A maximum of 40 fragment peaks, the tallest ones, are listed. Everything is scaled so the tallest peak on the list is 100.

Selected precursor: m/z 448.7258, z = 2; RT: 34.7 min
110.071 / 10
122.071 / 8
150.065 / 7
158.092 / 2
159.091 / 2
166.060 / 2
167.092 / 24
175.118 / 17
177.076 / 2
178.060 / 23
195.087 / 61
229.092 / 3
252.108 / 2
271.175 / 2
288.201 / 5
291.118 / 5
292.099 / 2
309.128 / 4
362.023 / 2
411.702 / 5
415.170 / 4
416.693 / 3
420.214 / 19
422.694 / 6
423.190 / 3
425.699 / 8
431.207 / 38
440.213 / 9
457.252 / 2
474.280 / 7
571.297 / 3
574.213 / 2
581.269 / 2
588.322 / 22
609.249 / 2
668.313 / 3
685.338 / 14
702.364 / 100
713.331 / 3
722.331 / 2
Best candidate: GHNNWLR
Estimated confidence: high
PTMs: none
Precursor error: -4.7 ppm
Cleavages seen: 6 of 6
Protein: E3 ubiquitin-protein ligase UBR4 (UBR4, Q5T4S7)
Location: 4124-4130
Measured neutral mass: 895.437 Da
Peak assignments: 702.364 y5, 195.087 b2, 167.092 a2, 588.322 y4, 420.214 y6²⁺, 175.118 y1, 685.338 y5-NH3, 110.071 immonium H, 440.213 precursor-NH3²⁺, 474.280 y3, 291.118 b3-H2O, 288.201 y2, 411.702 y6-NH3²⁺, 415.170 internal-NNW, 309.128 b3, 571.297 y4-NH3, 229.092 internal-NN, 609.249 b5, 292.099 b3-NH3, 158.092 y1-NH3, 457.252 y3-NH3, 271.175 y2-NH3, 159.091 immonium W, 252.108 internal-HN, 177.076 b2-H2O, 722.331 b6

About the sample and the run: The specimen is from Homo sapiens. Method used for fragmentation: HCD.